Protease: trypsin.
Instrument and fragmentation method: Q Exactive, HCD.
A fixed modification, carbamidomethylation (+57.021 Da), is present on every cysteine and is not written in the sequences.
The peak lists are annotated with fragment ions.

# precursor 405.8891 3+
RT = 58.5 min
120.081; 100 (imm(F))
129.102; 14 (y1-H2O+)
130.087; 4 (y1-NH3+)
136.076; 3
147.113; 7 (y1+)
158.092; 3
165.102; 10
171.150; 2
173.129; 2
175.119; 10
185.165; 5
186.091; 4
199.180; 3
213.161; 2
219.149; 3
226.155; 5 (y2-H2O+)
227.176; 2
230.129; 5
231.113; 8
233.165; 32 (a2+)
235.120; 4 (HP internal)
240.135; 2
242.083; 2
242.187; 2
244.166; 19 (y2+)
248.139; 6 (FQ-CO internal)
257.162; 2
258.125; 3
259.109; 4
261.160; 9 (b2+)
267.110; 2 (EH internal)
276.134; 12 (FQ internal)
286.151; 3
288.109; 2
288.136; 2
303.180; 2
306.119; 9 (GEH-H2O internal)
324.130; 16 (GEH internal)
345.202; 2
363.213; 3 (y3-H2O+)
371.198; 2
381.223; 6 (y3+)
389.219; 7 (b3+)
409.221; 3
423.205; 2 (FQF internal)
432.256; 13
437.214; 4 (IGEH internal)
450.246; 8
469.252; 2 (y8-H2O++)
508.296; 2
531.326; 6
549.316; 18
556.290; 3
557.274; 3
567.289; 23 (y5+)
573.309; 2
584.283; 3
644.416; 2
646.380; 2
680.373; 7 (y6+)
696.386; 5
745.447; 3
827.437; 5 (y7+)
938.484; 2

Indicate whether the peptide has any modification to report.
No, none.

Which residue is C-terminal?
K, lysine.

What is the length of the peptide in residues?
Residue count: 10.

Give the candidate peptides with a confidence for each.
#1 LFQFIGEHPK | 99%